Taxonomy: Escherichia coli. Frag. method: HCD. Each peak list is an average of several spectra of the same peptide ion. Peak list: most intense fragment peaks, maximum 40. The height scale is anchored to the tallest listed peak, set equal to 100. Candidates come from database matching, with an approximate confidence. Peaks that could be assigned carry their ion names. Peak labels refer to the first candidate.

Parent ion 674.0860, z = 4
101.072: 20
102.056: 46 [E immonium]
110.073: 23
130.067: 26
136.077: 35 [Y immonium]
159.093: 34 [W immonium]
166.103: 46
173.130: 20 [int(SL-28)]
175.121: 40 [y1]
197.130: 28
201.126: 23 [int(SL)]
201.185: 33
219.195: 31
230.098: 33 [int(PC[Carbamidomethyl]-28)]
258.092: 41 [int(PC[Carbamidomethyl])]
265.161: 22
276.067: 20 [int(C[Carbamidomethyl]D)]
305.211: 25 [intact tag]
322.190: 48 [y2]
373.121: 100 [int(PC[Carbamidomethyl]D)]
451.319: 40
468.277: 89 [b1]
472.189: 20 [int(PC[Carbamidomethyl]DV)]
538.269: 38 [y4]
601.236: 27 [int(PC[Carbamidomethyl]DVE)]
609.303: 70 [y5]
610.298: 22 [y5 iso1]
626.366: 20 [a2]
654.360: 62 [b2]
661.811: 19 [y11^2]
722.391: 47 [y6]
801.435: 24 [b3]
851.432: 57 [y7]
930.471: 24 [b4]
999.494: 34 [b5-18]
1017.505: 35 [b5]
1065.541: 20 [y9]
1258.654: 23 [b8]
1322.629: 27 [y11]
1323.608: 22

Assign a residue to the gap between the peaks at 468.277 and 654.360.
Subtraction gives 186.083, which matches the residue mass of tryptophan (W) (186.079).

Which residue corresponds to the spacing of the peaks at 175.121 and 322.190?
Measured gap 147.069 versus residue mass 147.068: a match to phenylalanine (F).

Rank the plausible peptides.
[iTRAQ8plex]-YWFESLAGIPC[Carbamidomethyl]DVEIASEFR
Match confidence: confident, 99%

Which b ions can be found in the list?
b1, b2, b3, b4, b5 and b8.

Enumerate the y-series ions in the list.
y1, y2, y4, y5, y6, y7, y9 and y11.

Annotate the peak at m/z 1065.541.
That's y9 at m/z 1065.541, in other words the last 9 residues (DVEIASEFR), charge 1+.